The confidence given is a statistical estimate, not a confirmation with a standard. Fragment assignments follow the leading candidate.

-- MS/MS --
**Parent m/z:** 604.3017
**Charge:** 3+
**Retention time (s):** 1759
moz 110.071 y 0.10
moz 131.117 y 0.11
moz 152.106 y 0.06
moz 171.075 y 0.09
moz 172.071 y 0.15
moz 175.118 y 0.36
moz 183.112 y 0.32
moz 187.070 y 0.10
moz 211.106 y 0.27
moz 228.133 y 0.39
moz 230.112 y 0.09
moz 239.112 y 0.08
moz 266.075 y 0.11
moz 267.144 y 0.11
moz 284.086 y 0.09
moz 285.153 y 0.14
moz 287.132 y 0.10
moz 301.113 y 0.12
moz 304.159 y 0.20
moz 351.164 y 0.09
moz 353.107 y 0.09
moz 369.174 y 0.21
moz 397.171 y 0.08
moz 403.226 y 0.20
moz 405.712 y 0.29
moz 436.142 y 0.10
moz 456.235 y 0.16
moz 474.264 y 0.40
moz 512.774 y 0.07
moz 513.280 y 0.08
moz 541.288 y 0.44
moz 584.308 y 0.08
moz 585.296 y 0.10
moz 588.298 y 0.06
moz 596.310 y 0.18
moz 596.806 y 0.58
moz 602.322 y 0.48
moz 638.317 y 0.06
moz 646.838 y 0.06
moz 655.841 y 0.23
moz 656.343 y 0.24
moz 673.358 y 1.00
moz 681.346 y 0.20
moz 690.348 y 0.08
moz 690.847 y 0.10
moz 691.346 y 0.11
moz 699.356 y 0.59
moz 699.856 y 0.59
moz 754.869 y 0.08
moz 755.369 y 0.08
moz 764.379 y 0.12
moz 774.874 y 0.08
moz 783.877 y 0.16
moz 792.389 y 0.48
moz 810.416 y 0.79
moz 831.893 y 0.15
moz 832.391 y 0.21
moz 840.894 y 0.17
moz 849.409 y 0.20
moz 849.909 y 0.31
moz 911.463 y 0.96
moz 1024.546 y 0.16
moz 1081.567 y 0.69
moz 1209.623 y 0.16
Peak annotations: 175.118: y1 | 304.159: y2 | 403.226: y3 | 474.264: y4 | 602.322: y5 | 673.358: y6 | 810.416: y7 | 405.712: y7^2 | 911.463: y8 | 456.235: y8^2 | 1024.546: y9 | 512.774: y9^2 | 1081.567: y10 | 541.288: y10^2 | 1209.623: y11 | 655.841: y12^2 | 699.356: y13^2 | 792.389: y15^2 | 849.409: y16^2 | 228.133: b2 | 285.153: b3 | 287.132: y2-NH3 | 584.308: y5-H2O | 585.296: y5-NH3 | 596.310: y11-H2O^2 | 596.806: y11-NH3^2 | 646.838: y12-H2O^2 | 690.348: y13-H2O^2 | 690.847: y13-NH3^2 | 754.869: y14-H2O^2 | 755.369: y14-NH3^2 | 783.877: y15-NH3^2 | 840.894: y16-NH3^2 | 211.106: b2-NH3 | 267.144: b3-H2O | 397.171: b4-NH3 | 172.071: NG internal | 187.070: GE internal | 230.112: TQ internal | 239.112: TH internal | 301.113: NGE internal | 110.071: imm H | 513.280: y9^2 isotope | 656.343: y12^2 isotope | 691.346: y13-NH3^2 isotope | 699.856: y13^2 isotope | 849.909: y16^2 isotope
Proposed sequence: INGESTQGLTHAQAVER
Confidence in the match: confident, 99%
Other possibilities: nothing close
Mods: none
Molecular formula: C74H123N25O28
Theoretical neutral mass: 1809.8969 Da
Bond coverage: 16 of 16

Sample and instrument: This sample is of Homo sapiens origin. Note that fragmentation was by HCD.